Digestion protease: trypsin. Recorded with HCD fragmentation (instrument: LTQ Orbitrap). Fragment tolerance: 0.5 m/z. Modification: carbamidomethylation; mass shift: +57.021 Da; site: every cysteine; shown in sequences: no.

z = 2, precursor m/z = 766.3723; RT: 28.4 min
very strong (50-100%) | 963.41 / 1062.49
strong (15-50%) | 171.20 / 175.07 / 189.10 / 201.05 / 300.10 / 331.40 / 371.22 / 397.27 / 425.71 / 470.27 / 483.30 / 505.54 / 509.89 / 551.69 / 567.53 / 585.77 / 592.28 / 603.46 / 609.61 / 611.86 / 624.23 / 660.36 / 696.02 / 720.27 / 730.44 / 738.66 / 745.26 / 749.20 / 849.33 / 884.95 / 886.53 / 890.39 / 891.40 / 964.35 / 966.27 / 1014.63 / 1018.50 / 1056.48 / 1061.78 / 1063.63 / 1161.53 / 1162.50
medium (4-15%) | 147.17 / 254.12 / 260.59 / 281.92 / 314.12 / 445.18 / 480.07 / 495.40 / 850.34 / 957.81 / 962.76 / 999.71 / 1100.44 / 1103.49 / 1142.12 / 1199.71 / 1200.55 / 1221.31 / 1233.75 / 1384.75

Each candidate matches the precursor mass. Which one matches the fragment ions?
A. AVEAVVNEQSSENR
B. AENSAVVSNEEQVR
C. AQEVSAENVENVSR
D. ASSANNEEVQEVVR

AVEAVVNEQSSENR, candidate A.

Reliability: very high
Fragment annotation: 1062.49 is y_9, 963.41 is y_8, 1161.53 is y_10, 371.22 is b_4, 849.33 is y_7, 171.20 is b_2, 592.28 is y_5, 964.35 is y_8 13C, 720.27 is y_6, 300.10 is b_3, 1162.50 is y_10 13C, 470.27 is b_5, 175.07 is y_1, 1063.63 is y_9 13C, 850.34 is y_7 13C